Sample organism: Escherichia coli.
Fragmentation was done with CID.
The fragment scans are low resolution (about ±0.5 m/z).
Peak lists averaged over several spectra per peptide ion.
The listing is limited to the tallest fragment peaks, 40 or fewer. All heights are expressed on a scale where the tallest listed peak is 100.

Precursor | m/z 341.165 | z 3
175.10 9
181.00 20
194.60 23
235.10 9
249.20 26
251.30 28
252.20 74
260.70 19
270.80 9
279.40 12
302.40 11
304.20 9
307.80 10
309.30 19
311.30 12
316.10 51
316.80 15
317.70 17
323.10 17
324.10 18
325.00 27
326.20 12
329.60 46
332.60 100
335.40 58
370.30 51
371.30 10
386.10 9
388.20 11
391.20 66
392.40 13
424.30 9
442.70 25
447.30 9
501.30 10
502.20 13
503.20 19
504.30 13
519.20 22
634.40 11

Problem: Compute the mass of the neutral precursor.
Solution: Neutral mass: 1020.473 Da; formula: (m/z − 1.00728) × 3.

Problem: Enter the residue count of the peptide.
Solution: Residue count: 8.

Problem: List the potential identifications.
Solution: HIHDQSER
Probability correct: 99%

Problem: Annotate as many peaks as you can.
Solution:
| m/z | ion |
|---|---|
| 175.10 | y1 |
| 194.60 | b3²⁺ |
| 251.30 | b2 or y4-H2O²⁺ |
| 252.20 | b4²⁺ |
| 304.20 | y2 |
| 316.10 | b5²⁺ |
| 317.70 | y5²⁺ |
| 335.40 | precursor-H2O³⁺ |
| 386.10 | y6²⁺ |
| 388.20 | b3 |
| 391.20 | y3 |
| 392.40 | y3 M+1 |
| 424.30 | b7²⁺ |
| 442.70 | y7²⁺ |
| 503.20 | b4 |
| 519.20 | y4 |
| 634.40 | y5 |